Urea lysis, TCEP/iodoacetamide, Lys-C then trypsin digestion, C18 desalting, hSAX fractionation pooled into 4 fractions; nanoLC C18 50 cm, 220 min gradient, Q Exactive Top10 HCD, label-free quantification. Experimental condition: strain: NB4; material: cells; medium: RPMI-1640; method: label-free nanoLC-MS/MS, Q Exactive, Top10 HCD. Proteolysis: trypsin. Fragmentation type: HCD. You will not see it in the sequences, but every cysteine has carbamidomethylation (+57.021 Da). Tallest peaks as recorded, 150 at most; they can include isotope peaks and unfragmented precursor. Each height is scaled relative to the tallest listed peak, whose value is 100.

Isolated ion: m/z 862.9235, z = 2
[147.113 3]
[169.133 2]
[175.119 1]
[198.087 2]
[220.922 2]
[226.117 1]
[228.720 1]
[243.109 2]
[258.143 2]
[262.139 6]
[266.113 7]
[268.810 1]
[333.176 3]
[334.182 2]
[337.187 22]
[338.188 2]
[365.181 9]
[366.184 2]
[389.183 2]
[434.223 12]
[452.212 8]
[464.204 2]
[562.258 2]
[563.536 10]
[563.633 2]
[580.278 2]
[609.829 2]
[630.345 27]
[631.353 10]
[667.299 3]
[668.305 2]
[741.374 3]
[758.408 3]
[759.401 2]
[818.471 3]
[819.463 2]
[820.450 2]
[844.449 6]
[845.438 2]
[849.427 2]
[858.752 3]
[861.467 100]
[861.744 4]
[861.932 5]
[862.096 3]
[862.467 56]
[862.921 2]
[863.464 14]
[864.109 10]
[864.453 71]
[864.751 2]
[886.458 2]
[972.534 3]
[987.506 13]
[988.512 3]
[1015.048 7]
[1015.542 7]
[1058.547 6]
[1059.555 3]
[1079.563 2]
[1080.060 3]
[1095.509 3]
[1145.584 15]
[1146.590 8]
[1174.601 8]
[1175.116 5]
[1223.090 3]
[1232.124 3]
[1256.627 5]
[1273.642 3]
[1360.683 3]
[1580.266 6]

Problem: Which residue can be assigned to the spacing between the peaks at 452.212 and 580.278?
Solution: The two peaks differ by 128.066; this matches glutamine (Q), residue mass 128.059.

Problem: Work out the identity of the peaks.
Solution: 630.35 is y6, 337.19 is a4, 1145.58 is y11, 987.51 is y9, 434.22 is y4, 631.35 is y6 13C, 365.18 is b4, 1146.59 is y11 13C, 452.21 is b5, 266.11 is b3, 1058.55 is y10, 262.14 is y2, 1256.63 is y12-17, 667.30 is b7, 1360.68 is y13, 147.11 is y1, 1059.56 is y10 13C, 988.51 is y9 13C, 758.41 is y7, 1273.64 is y12, 1095.51 is b11, 741.37 is y7-17, 333.18 is y3, 562.26 is b6-18, 338.19 is a4 13C, 862.92 is precursor^2, 886.46 is y8, 366.18 is b4 13C, 580.28 is b6, 668.31 is b7 13C, 226.12 is int(QP)

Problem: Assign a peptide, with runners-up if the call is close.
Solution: [-17.0265]-QGPVSQSATQQPVTADK
How sure: high